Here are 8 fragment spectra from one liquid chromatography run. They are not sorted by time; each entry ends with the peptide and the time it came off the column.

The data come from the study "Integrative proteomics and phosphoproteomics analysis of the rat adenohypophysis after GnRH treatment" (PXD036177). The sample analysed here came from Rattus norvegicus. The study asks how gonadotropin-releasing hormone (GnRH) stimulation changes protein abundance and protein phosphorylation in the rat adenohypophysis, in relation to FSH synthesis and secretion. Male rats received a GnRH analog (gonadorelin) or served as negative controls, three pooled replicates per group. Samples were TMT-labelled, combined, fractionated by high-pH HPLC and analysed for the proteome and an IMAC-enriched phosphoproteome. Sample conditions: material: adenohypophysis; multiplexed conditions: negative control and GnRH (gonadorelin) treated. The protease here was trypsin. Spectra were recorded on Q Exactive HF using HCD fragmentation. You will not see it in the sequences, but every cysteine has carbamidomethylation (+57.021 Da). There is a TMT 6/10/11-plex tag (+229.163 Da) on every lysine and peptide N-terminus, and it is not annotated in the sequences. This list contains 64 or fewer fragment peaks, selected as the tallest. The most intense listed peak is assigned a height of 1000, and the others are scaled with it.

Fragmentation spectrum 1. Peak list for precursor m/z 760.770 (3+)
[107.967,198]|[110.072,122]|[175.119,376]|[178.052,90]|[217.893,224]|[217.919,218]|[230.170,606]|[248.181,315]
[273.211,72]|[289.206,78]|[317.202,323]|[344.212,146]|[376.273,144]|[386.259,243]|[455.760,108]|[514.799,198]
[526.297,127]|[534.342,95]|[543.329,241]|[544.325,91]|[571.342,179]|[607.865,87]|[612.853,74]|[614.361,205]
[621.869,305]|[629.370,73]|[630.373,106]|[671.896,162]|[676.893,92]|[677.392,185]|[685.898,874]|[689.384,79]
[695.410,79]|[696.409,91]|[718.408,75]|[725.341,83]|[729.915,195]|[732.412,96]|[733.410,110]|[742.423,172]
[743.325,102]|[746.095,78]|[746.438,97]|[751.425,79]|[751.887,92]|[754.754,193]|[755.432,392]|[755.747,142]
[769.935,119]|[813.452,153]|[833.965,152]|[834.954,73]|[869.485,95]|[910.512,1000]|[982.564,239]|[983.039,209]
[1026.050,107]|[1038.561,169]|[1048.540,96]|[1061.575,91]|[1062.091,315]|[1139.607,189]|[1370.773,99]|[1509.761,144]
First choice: SPKPCLTQPAQAPGTLR - 0.99
Explained peaks: y1+ = 175.119 | intact tag = 230.170 | a1+ = 289.206 | b1+ = 317.202 | b3++ = 386.259 | y9++ = 455.760 | b5++ = 514.799 | y5-NH3+ = 526.297 | y5+ = 543.329 | b6++ = 571.342 | b7-H2O++ = 612.853 | y6+ = 614.361 | b7++ = 621.869 | b8-H2O++ = 676.893 | b8-NH3++ = 677.392 | b8++ = 685.898 | y7+ = 742.423 | precursor-H2O+++ = 754.754 | b10++ = 769.935 | y8+ = 813.452 | b11++ = 833.965 | b12++ = 869.485 | y9+ = 910.512 | y16++ = 982.564 | y10+ = 1038.561 | y11+ = 1139.607 | b8+ = 1370.773 | y14+ = 1509.761
Elution time: 30.0 minutes

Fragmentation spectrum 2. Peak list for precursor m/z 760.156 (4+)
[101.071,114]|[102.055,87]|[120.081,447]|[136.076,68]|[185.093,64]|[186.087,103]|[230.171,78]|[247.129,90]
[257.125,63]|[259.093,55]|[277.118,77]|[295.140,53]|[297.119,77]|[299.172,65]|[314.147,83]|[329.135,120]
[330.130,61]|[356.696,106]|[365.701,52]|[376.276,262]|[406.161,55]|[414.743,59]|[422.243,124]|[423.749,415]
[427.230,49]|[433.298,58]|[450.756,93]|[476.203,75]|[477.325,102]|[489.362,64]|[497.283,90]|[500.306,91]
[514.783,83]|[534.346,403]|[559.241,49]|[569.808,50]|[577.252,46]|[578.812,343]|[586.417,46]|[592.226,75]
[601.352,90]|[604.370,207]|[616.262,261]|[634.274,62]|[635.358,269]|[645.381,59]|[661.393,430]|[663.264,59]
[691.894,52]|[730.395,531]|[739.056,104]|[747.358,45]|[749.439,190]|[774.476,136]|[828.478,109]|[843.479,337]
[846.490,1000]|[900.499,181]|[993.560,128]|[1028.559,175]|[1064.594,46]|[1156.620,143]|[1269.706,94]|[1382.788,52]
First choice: AAQTELGQQILADFEEAFPSQGTK - 0.99
Explained peaks: Imm-Q = 101.071 | Imm-E = 102.055 | Imm-F = 120.081 | int(PS) = 185.093 | int(GQ) = 186.087 | intact tag = 230.171 | int(QQ) = 257.125 | int(EE) = 259.093 | int(FE) = 277.118 | int(LGQ) = 299.172 | int(GQQ) = 314.147 | int(EEA) = 330.130 | y1+ = 376.276 | int(FEE) = 406.161 | y6-H2O++ = 414.743 | y6++ = 423.749 | int(LGQQ) = 427.230 | y2+ = 477.325 | y7++ = 497.283 | b3+ = 500.306 | y3+ = 534.346 | b4+ = 601.352 | y4-NH3+ = 645.381 | b5+ = 730.395 | y5+ = 749.439 | y6-H2O+ = 828.478 | b6+ = 843.479 | y6+ = 846.490 | b7+ = 900.499 | y7+ = 993.560 | b8+ = 1028.559 | y8+ = 1064.594 | b9+ = 1156.620 | b10+ = 1269.706 | b11+ = 1382.788
Elution time: 56.5 minutes

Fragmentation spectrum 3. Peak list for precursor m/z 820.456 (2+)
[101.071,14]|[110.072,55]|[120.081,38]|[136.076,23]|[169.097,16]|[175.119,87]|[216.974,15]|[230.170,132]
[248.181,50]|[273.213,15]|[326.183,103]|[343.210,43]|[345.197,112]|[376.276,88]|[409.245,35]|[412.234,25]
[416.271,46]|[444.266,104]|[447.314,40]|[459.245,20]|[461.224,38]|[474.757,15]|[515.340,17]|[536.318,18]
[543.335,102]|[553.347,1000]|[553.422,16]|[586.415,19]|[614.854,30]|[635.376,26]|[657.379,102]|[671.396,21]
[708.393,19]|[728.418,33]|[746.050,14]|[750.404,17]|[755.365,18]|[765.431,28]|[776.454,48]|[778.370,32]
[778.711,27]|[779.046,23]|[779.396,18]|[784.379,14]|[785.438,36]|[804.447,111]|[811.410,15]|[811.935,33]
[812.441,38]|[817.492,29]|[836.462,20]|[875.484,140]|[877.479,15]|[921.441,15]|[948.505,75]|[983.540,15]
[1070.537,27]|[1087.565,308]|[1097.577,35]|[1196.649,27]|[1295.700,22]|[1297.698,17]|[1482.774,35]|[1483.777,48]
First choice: DVVNFAPDPLPAR - 0.99
Explained peaks: Imm-F = 120.081 | int(AP) = 169.097 | y1+ = 175.119 | intact tag = 230.170 | y3-NH3+ = 326.183 | y3+ = 343.210 | b1+ = 345.197 | a2+ = 416.271 | b2+ = 444.266 | a3+ = 515.340 | y5-NH3+ = 536.318 | b3+ = 543.335 | y5+ = 553.347 | b4+ = 657.379 | y7+ = 765.431 | a5+ = 776.454 | b5+ = 804.447 | precursor-NH3++ = 811.935 | precursor-NH3++ M+1 = 812.441 | y8+ = 836.462 | b6+ = 875.484 | y9+ = 983.540 | b8-NH3+ = 1070.537 | b8+ = 1087.565 | y10+ = 1097.577 | y11+ = 1196.649 | b10+ = 1297.698
Elution time: 44.9 minutes

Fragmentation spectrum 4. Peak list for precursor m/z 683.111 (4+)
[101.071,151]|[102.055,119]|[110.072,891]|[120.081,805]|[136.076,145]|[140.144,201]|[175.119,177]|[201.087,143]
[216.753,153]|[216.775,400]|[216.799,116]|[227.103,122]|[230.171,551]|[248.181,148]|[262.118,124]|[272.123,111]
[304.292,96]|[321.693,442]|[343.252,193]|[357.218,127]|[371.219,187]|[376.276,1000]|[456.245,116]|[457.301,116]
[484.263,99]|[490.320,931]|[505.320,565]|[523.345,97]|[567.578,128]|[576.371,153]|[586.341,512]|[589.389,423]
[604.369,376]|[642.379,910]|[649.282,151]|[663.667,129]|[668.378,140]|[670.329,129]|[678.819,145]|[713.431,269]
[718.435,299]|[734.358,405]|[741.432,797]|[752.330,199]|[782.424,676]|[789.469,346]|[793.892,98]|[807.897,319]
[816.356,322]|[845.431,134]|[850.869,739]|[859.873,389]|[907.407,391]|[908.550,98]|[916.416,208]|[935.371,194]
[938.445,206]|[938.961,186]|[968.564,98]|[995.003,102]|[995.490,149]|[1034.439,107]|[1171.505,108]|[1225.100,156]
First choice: LNFHPEQEDQFFNLVHEK - 0.99
Explained peaks: Imm-Q = 101.071 | Imm-E = 102.055 | Imm-H = 110.072 | Imm-F = 120.081 | int(PE) = 227.103 | intact tag = 230.171 | int(NF) = 262.118 | y3++ = 321.693 | b1+ = 343.252 | b4++ = 371.219 | y1+ = 376.276 | b2+ = 457.301 | b6++ = 484.263 | y2+ = 505.320 | a3+ = 576.371 | b3+ = 604.369 | y3+ = 642.379 | y14+++ = 663.667 | b9++ = 670.329 | a4+ = 713.431 | b10++ = 734.358 | b4+ = 741.432 | b11++ = 807.897 | b13++ = 938.445 | y6+ = 968.564 | b14++ = 995.003
Elution time: 46.8 minutes

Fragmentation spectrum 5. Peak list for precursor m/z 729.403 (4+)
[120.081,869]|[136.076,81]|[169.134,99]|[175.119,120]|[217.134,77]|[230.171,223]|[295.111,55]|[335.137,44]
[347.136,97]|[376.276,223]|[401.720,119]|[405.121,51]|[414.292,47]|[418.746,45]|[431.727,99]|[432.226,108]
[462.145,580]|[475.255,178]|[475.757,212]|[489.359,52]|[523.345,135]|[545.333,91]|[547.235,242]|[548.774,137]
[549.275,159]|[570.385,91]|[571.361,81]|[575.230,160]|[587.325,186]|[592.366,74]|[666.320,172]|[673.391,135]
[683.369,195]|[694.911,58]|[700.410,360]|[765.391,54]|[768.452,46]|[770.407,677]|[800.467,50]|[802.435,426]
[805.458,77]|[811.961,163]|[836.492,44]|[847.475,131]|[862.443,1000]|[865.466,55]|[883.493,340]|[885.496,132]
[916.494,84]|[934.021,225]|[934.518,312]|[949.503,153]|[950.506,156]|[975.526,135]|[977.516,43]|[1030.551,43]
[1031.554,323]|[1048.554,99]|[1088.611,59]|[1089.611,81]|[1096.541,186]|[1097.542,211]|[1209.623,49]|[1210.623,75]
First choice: DLELFSNPFSFKPEYAPISVR - 0.99
Explained peaks: Imm-F = 120.081 | Imm-Y = 136.076 | y1+ = 175.119 | intact tag = 230.171 | y5+ = 571.361 | b3+ = 587.325 | int(SFK) = 592.366 | y10++ = 694.911 | b4+ = 700.410 | y11++ = 768.452 | y7+ = 805.458 | y12++ = 811.961 | int(PFSFK) = 836.492 | b5+ = 847.475 | y13++ = 885.496 | b6-H2O+ = 916.494 | y14++ = 934.021 | b6+ = 934.518 | b7-H2O+ = 1030.551 | y9+ = 1031.554 | b7+ = 1048.554
Probably co-isolated: LAMQEFM[Oxidation]ILPVGAESFR, charge 3, m/z 728.72; its peaks: b2+ = 414.292 | b3+ = 545.333 | y6+ = 666.320 | b4+ = 673.391 | y7+ = 765.391 | b5+ = 802.435 | y8+ = 862.443 | b6+ = 949.503 | y9+ = 975.526 | y10+ = 1088.611 | b7+ = 1096.541 | b8+ = 1209.623
Elution time: 52.4 minutes

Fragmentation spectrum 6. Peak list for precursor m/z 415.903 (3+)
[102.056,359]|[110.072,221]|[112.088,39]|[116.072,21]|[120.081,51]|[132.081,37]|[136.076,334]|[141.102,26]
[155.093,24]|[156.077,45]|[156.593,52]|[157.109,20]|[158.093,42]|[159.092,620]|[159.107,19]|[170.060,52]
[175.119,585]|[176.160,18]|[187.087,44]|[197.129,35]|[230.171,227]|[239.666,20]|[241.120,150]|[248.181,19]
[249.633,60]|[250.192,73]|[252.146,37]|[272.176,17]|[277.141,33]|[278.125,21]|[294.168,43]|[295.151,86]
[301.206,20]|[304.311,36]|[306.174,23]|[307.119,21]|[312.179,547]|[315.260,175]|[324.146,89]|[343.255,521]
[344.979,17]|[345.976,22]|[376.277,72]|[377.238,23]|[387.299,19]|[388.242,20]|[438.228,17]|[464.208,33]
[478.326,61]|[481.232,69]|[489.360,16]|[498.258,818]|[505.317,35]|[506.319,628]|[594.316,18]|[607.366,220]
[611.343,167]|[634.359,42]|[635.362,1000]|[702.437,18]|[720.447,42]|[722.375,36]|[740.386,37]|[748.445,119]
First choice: IYEIWHR - 0.99
Explained peaks: Imm-E = 102.056 | Imm-H = 110.072 | Imm-R-NH3 = 112.088 | Imm-Y = 136.076 | y2++ = 156.593 | y1-H2O+ = 157.109 | y1-NH3+ = 158.093 | Imm-W = 159.092 | y1+ = 175.119 | intact tag = 230.171 | y3-NH3++ = 241.120 | y3++ = 249.633 | y2-H2O+ = 294.168 | y2-NH3+ = 295.151 | y4++ = 306.174 | y2+ = 312.179 | a1+ = 315.260 | int(WH) = 324.146 | b1+ = 343.255 | a2+ = 478.326 | y3-NH3+ = 481.232 | y3+ = 498.258 | b2+ = 506.319 | y4-NH3+ = 594.316 | a3+ = 607.366 | y4+ = 611.343 | b3+ = 635.362 | a4+ = 720.447 | y5-H2O+ = 722.375 | y5+ = 740.386 | b4+ = 748.445
Elution time: 39.0 minutes

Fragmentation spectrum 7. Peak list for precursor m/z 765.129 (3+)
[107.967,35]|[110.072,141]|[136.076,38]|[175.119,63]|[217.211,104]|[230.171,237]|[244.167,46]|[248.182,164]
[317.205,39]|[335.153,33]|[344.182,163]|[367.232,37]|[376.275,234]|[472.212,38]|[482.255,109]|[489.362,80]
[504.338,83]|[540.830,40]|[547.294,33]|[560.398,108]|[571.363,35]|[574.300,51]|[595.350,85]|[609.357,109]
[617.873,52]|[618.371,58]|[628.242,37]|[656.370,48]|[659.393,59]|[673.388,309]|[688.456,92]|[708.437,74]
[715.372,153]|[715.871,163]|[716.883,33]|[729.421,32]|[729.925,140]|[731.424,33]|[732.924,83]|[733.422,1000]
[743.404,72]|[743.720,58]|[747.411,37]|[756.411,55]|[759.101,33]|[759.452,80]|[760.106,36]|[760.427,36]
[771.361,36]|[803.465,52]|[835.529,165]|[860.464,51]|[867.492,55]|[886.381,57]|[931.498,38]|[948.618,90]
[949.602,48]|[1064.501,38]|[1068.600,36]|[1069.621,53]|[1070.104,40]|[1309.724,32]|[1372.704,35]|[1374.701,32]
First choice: KAYATSHQIFQAIK - 0.99
Explained peaks: Imm-H = 110.072 | Imm-Y = 136.076 | intact tag = 230.171 | y1+ = 376.275 | y2+ = 489.362 | b6++ = 540.830 | y3+ = 560.398 | b7++ = 609.357 | b8++ = 673.388 | y4+ = 688.456 | b9++ = 729.925 | precursor-NH3+++ = 759.452 | b10++ = 803.465 | y5+ = 835.529 | b11++ = 867.492 | y6+ = 948.618
Elution time: 35.8 minutes

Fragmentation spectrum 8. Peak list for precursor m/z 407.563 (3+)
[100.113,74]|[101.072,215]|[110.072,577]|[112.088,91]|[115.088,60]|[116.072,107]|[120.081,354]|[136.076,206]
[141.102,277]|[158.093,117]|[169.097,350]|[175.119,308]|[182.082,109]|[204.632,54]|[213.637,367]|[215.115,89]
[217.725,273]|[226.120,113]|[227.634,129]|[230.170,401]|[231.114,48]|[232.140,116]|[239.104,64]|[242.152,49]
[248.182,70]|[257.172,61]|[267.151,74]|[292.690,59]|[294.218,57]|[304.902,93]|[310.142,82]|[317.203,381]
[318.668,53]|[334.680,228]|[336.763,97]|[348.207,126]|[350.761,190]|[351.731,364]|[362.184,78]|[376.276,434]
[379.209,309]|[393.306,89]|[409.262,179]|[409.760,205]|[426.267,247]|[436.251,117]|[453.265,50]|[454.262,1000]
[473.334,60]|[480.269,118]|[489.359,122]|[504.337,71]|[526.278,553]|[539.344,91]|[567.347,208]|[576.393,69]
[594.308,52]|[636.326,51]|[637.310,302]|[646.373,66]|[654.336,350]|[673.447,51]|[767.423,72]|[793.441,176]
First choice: SHLQFFGR - 0.99
Explained peaks: Imm-Q = 101.072 | Imm-H = 110.072 | Imm-R-NH3 = 112.088 | Imm-F = 120.081 | y1-NH3+ = 158.093 | y1+ = 175.119 | y2-NH3+ = 215.115 | b2++ = 227.634 | intact tag = 230.170 | y2+ = 232.140 | int(LQ) = 242.152 | b1+ = 317.203 | b4++ = 348.207 | y3-NH3+ = 362.184 | y3+ = 379.209 | a2+ = 426.267 | b2-H2O+ = 436.251 | b2+ = 454.262 | y4+ = 526.278 | a3+ = 539.344 | b3+ = 567.347 | y5-NH3+ = 637.310 | y5+ = 654.336 | y6+ = 767.423
Elution time: 30.4 minutes